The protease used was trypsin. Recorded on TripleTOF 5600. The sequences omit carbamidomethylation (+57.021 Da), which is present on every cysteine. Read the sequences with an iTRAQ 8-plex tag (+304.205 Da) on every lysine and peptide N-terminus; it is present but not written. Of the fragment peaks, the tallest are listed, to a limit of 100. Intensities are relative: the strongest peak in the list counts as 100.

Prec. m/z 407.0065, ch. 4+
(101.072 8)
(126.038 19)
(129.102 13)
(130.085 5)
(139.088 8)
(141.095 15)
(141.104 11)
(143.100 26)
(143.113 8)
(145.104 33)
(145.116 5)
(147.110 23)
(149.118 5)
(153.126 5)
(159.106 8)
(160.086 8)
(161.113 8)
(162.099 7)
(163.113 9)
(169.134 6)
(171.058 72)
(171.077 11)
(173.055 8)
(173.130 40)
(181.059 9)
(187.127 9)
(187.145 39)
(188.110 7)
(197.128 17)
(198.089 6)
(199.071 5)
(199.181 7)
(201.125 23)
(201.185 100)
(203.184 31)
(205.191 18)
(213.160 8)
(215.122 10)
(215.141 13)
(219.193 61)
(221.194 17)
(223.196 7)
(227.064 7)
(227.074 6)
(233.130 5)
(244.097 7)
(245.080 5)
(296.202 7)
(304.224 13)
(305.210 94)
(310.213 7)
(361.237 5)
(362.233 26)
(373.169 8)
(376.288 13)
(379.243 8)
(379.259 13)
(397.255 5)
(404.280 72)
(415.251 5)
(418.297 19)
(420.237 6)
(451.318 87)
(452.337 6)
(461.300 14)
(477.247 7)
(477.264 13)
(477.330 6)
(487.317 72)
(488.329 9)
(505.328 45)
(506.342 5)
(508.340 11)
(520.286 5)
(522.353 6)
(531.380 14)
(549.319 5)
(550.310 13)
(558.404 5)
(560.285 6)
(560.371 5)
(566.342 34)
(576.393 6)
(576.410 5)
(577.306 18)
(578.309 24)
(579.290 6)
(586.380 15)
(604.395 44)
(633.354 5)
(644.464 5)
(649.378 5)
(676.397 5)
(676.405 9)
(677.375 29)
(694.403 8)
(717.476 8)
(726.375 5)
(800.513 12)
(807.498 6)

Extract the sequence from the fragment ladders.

A precursor at m/z 407.0065 with charge 4+ means a neutral mass of 1623.997 Da.

Reading from the C-terminal end, the y series starts at water plus a proton (19.018):
y1 451.318: +432.300 = K(+304.21)
y2 566.342: +115.024 = D
y3 694.403: +128.061 = Q
From: last y ion; to: whole peptide (MH+); difference: 930.60 = a stretch of undetermined residues

Stepping through the b ions from the N-terminus, beginning from a proton (1.007):
b1 404.280: +403.273 = V with the terminal +304.21
b2 505.328: +101.048 = T
b3 604.395: +99.067 = V
b4 717.476: +113.081 = L/I

Given the precursor mass, the b ion at 717.476 and the y ion at 694.403 break bonds that are 214.13 apart: a mass that would fit L/I + T

Combined: VTVL[214.13]QDK. These steps give only the mass of each gap. Each L may be isoleucine.

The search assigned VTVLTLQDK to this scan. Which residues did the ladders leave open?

214.13: TL, 214.132 by calculation
Whole peptide: calculated 1624.002 Da, measured 1623.997.

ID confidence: almost certain, 99%
Peak identities: y_1 = 451.318; y_2 = 566.342; y_3 = 694.403; b_1 = 404.280; b_2 = 505.328; b_3 = 604.395; b_4 = 717.476; y_2-NH3 = 549.319; y_3-H2O = 676.397; y_3-NH3 = 677.375; b_2-H2O = 487.317; b_3-H2O = 586.380; b_5-H2O = 800.513; a_1 = 376.288; a_2 = 477.330; int. TVLT = 415.251; imm. Q = 101.072; intact tag = 305.210